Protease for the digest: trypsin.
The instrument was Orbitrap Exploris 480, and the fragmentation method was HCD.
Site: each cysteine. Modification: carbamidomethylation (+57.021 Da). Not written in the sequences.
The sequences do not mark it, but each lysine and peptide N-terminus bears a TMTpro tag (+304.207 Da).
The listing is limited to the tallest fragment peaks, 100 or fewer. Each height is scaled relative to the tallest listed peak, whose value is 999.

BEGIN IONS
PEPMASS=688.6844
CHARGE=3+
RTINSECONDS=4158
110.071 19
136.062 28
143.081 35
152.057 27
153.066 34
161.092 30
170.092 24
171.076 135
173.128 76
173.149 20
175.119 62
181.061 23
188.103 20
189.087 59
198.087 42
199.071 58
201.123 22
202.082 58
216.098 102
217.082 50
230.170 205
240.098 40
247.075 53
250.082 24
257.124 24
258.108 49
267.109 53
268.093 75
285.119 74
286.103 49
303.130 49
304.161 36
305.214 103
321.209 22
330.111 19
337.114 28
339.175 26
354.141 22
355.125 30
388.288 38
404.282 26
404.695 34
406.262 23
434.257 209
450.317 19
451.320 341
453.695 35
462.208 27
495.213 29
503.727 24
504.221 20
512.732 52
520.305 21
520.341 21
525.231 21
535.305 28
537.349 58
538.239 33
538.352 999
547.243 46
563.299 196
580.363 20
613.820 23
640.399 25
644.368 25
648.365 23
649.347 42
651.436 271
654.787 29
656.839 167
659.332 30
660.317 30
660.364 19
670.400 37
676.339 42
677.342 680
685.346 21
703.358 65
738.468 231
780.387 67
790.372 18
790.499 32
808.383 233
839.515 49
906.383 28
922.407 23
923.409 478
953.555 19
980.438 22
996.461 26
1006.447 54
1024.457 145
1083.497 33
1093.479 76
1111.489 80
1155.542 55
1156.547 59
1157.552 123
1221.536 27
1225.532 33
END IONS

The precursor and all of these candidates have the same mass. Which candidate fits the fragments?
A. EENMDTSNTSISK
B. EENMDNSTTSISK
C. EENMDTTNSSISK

It's A: EENMDTSNTSISK. How many b and y ions does each candidate match? 14 for A, 11 for B and 10 for C.

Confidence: 0.99
Assigned peaks: 161.092 (internal TS-CO); 171.076 (internal TS-H2O); 173.128 (internal SI-CO); 188.103 (internal NT-CO); 189.087 (internal TS); 198.087 (internal NT-H2O); 199.071 (internal DT-H2O); 201.123 (internal SI); 202.082 (internal SN); 216.098 (internal NT); 217.082 (internal DT); 247.075 (internal MD); 285.119 (internal TSN-H2O); 303.130 (internal TSN); 305.214 (whole tag); 406.262 (a1); 434.257 (b1); 451.320 (y1); 520.341 (y2-H2O); 535.305 (a2); 538.352 (y2); 563.299 (b2); 649.347 (a3); 651.436 (y3); 659.332 (b3-H2O); 660.317 (b3-NH3); 677.342 (b3); 685.346 (y10-H2O(2+)); 738.468 (y4); 780.387 (a4); 790.372 (b4-H2O); 808.383 (b4); 839.515 (y5); 906.383 (b5-NH3); 923.409 (b5); 953.555 (y6); 996.461 (a6); 1006.447 (b6-H2O); 1024.457 (b6); 1083.497 (a7); 1093.479 (b7-H2O); 1111.489 (b7); 1225.532 (b8)